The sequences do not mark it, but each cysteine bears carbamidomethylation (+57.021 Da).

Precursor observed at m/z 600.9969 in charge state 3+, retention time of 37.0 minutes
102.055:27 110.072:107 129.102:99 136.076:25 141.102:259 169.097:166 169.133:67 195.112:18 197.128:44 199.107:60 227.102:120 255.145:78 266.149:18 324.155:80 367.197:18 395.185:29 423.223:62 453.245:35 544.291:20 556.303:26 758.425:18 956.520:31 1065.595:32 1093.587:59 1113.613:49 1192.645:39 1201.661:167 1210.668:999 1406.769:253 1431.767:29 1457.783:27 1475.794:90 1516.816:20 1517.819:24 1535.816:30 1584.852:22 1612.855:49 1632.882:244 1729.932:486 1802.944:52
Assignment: APPEPVPPPRAAPAPTHV
Estimated probability: 0.90
Also possible: none close
Modified residues: none
Chemical formula: C83H129N23O22
Calculated monoisotopic mass: 1799.9683 Da
Precursor error: +0.3 ppm
Bonds covered: 7 of 17
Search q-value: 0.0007
Neutral mass: 1799.969 Da
Annotated peaks: 255.145 y(2) +HV, 453.245 y(4) +PT, 1113.613 y(11), 1210.668 y(12) +P, 1535.816 y(15) +EPV, 1632.882 y(16) +P, 1729.932 y(17) +P, 169.097 b(2) +AP, 266.149 b(3) +P, 1192.645 y(12)-H2O, 1517.819 y(15)-H2O, 141.102 a(2), 169.133 internal-PV-CO, 195.112 internal-PP, 197.128 internal-PV, 199.107 internal-PT, 227.102 internal-PE, 324.155 internal-PPE, 367.197 internal-PAPT, 423.223 internal-PEPV, 102.055 imm(E), 110.072 imm(H)

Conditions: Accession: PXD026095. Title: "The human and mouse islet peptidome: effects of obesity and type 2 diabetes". The study's record names Homo sapiens and Mus musculus. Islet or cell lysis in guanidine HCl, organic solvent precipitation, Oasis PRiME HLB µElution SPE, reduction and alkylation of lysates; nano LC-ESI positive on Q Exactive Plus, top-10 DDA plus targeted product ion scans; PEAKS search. The workflow contained no protease digestion step.